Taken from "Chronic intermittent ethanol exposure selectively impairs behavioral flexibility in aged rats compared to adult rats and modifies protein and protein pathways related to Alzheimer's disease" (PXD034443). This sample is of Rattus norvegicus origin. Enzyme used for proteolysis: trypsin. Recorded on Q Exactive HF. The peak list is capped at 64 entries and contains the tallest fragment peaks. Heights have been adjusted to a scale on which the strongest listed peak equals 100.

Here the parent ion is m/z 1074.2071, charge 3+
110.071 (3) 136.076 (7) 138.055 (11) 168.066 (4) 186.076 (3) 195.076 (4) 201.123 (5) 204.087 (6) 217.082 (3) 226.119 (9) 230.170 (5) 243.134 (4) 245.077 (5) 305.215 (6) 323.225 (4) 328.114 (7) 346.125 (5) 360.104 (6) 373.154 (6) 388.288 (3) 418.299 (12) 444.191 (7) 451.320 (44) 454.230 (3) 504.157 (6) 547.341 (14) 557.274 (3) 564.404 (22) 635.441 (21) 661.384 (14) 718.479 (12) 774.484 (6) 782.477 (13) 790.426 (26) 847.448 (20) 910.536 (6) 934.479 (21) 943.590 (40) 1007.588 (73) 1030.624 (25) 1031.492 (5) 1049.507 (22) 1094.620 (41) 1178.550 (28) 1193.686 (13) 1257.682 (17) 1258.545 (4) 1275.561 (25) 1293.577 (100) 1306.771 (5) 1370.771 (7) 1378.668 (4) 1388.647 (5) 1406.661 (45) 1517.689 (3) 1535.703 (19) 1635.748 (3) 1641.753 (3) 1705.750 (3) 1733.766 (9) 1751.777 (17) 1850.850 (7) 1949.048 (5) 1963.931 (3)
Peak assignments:
1293.577 b9
1007.588 y6
1406.661 b10
451.320 y1
1094.620 y7
943.590 y6-CH4SO
1178.550 b8
790.426 b4
1275.561 b9-H2O
1030.624 y7-CH4SO
564.404 y2
1049.507 b7
934.479 b6
635.441 y3
847.448 b5
1535.703 b11
1257.682 y8
1751.777 b13
661.384 b3
547.341 b2
1193.686 y8-CH4SO
782.477 y4
718.479 y4-CH4SO
418.299 b1
226.119 internal PQ
1733.766 b13-H2O
1370.771 y9
1850.850 b14
136.076 imm(Y)
328.114 internal ETD-H2O
444.191 internal PQM(+15.99)A
305.215 cleaved tag
910.536 y5
373.154 internal PQM(+15.99)
360.104 internal DED
1031.492 b7-H2O
346.125 internal ETD
1306.771 y9-CH4SO
245.077 internal DE
1388.647 b10-H2O
243.134 internal IE
1378.668 a10
217.082 internal TD
557.274 internal PQM(+15.99)AL
1963.931 b15
1517.689 b11-H2O
Plausible peptides:
1. (+304.21)-LENEGSDEDIETDVLYSPQM(+15.99)ALK(+304.21), probability 0.99
Chemical formula: C126[13C]14H224N28[15N]4O51S
Calculated monoisotopic mass: 3219.5990 Da
Explained intensity: 91%
Backbone bonds with an ion: 21 of 22
Order taken from the database: T12-D13